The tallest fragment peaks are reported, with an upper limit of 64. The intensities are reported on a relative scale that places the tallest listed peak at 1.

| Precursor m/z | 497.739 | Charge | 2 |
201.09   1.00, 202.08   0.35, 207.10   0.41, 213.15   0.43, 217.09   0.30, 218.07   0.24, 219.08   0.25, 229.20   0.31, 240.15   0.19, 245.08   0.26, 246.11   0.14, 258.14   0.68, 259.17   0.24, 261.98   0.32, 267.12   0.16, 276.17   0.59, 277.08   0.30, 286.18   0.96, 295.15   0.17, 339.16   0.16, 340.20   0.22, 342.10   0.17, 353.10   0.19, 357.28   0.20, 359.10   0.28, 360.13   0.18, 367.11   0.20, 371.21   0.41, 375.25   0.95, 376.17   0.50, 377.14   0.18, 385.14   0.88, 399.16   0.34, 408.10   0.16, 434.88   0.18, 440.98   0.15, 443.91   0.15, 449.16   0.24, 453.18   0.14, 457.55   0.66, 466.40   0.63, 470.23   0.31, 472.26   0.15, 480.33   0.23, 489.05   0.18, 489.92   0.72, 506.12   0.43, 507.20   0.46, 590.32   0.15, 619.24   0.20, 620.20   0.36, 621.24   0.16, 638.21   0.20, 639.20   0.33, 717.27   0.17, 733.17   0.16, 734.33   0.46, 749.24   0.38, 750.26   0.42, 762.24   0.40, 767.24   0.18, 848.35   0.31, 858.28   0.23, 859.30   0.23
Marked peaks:
276.17,y2 +EK
375.25,y3 +V
506.12,y4 +M
619.24,y5 +L
261.98,b2 +M(ox)N
620.20,b5 +NLM
848.35,b7 +VE
357.28,y3-H2O
245.08,b2-NH3
359.10,b3-NH3
472.26,b4-NH3
621.24,b5 13C
Putative peptide: M(ox)NNLMVEK [almost certain, 99%]
Calculated mass: 993.4623 Da | Backbone bonds with an ion: 6 of 7 | Source protein: D-aminopeptidase (dppA, P26902) | Location: 63-70 | Protein's organism: Bacillus subtilis | Neutral mass: 993.463 Da

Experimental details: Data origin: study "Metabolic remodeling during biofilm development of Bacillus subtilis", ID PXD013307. The sample derives from Bacillus subtilis subsp. subtilis NCIB 3610 = ATCC 6051 = DSM 10. Conditions of this sample: strain: NCIB 3610; material: pellicle biofilm cells; time: 32 h. The protein sample was treated with trypsin for digestion. Fragmentation type: HCD. The fragment scans are low resolution (about ±0.5 m/z).